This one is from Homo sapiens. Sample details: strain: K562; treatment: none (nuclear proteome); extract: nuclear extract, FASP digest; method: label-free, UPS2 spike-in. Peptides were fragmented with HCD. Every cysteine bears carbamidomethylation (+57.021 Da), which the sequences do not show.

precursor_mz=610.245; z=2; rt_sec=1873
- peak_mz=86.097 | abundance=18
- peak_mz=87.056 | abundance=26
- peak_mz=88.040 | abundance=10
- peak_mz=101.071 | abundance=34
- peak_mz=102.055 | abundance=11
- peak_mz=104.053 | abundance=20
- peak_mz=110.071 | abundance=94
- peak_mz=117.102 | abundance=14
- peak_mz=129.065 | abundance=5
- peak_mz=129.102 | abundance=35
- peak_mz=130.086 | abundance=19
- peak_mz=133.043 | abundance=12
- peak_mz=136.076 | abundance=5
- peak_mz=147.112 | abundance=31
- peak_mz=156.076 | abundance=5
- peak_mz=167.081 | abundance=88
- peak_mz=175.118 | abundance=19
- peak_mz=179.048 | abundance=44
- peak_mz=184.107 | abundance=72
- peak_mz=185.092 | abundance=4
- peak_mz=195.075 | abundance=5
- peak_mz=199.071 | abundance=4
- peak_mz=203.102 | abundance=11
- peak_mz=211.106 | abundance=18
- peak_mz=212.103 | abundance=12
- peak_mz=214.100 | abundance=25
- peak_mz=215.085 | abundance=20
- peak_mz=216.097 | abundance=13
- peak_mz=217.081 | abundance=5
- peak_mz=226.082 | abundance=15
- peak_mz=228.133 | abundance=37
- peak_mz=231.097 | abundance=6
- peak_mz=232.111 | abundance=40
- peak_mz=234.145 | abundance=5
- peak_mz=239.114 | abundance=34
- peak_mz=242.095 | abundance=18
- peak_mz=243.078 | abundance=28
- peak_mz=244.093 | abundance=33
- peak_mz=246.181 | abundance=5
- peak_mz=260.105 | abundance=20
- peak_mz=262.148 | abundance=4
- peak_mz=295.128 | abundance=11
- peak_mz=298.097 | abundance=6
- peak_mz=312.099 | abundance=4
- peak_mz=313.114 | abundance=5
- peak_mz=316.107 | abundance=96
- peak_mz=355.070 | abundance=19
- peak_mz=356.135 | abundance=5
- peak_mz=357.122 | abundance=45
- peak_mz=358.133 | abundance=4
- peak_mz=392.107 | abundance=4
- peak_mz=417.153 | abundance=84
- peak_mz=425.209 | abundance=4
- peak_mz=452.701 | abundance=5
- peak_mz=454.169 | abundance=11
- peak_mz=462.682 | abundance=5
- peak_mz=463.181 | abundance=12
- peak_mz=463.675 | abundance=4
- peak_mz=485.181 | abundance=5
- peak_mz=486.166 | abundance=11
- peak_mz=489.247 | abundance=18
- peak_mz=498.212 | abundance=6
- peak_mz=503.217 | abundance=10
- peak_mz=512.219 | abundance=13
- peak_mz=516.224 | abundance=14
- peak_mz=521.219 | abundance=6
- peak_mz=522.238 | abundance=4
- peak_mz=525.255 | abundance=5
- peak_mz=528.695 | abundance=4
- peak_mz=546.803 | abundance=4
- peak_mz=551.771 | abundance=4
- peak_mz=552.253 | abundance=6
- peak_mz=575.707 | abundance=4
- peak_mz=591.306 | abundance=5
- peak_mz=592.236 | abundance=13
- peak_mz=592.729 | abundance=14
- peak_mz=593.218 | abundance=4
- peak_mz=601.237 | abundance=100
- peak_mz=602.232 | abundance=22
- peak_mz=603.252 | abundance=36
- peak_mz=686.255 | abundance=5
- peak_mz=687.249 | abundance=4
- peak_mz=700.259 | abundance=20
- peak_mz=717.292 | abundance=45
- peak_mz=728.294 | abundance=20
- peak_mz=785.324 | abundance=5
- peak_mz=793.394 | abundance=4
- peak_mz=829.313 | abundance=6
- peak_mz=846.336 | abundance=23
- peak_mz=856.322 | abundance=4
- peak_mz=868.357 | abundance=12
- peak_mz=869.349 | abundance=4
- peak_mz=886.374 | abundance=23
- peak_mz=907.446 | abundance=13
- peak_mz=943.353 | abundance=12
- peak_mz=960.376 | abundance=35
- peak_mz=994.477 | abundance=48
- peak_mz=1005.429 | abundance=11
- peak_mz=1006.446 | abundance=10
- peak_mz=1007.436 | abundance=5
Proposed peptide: QMNENSVTHC
ID confidence: firm
Alternative assignments: -
Mods: only the fixed ones | Explained intensity: 56% | Bonds covered: 8 of 9 | Precursor neutral mass: 1218.475 Da | Residues the ladder does not order: Q1-M2
Ions assigned: 179.05 y1; 316.11 y2; 417.15 y3; 516.22 y4; 603.25 y5; 717.29 y6; 846.34 y7; 960.38 y8; 260.11 b2; 521.22 b9++; 298.10 y2-H2O; 498.21 y4-H2O; 700.26 y6-NH3; 829.31 y7-NH3; 943.35 y8-NH3; 242.10 b2-H2O; 243.08 b2-NH3; 356.14 b3-H2O; 357.12 b3-NH3; 485.18 b4-H2O; 486.17 b4-NH3; 686.26 b6-H2O; 785.32 b7-H2O; 886.37 b8-H2O; 512.22 b9-H2O++; 101.07 a1; 232.11 a2; 601.24 p-H2O++; 216.10 int(NE-CO); 226.08 int(NE-H2O); 239.11 int(TH); 244.09 int(NE); 358.13 int(NEN); 425.21 int(SVTH); 87.06 immonium N; 102.06 immonium E; 104.05 immonium M; 110.07 immonium H; 133.04 immonium C(cam)